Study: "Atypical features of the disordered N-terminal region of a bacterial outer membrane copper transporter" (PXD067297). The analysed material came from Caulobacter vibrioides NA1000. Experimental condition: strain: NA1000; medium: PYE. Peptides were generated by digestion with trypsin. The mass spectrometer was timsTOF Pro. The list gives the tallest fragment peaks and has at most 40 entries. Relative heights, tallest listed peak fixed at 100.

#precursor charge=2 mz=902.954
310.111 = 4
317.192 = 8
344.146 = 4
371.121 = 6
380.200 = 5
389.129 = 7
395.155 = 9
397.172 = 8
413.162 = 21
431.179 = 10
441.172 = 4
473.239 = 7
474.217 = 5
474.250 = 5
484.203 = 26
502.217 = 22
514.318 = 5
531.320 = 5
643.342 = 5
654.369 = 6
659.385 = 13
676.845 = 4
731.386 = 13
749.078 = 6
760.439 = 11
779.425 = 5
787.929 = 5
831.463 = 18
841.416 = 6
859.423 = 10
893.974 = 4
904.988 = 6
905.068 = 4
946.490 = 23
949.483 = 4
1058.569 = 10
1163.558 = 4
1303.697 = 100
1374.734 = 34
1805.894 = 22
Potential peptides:
  DDLSAPFLDATQTLAAR (confidence 0.99)
Mods: none; Elemental formula: C78H125N21O28; Intensity explained: 74%; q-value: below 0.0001; Source protein: Aspartate racemase (CCNA_02113, A0A0H3C877); Precursor neutral mass: 1803.893 Da
Peak annotations:
317.192	y3+
531.320	y5+
659.385	y6+
760.439	y7+
831.463	y8+
946.490	y9+
1303.697	y12+
1374.734	y13+
731.386	y14++
787.929	y15++
344.146	b3+
431.179	b4+
502.217	b5+
859.423	b8+
643.342	y12-H2O++
779.425	y15-NH3++
413.162	b4-H2O+
484.203	b5-H2O+
841.416	b8-H2O+
474.217	a5+
473.239	int PFLD